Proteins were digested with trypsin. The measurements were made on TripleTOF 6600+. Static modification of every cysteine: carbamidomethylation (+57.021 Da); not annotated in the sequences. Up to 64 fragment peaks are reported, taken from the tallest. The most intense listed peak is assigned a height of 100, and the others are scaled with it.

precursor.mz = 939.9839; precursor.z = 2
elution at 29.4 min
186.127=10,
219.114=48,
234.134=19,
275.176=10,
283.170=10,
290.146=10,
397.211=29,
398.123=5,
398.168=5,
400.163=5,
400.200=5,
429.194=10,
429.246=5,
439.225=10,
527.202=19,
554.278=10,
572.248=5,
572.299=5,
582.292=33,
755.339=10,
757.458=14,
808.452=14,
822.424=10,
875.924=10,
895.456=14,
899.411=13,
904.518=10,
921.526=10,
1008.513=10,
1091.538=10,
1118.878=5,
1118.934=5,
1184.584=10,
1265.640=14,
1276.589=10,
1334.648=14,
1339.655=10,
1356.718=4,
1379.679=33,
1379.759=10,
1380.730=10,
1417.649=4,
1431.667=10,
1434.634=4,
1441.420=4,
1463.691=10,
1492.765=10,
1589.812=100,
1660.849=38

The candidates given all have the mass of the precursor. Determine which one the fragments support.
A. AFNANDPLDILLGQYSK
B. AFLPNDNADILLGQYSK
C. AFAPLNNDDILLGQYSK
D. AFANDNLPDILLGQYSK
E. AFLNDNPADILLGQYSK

AFAPLNNDDILLGQYSK, option C. Ion types: b and y; matched: 7 for A, 8 for B, 12 for C, 9 for D and 7 for E.

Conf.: high, 99%
Annotated peaks: 219.11 b2, 290.15 b3, 397.21 y3, 429.25 FAPL internal, 582.29 y5, 808.45 y7, 822.42 y15-NH3^2, 895.46 y16-H2O^2, 904.52 y8-NH3, 921.53 y8, 1184.58 b11, 1265.64 y11, 1379.68 y12, 1492.77 y13, 1589.81 y14, 1660.85 y15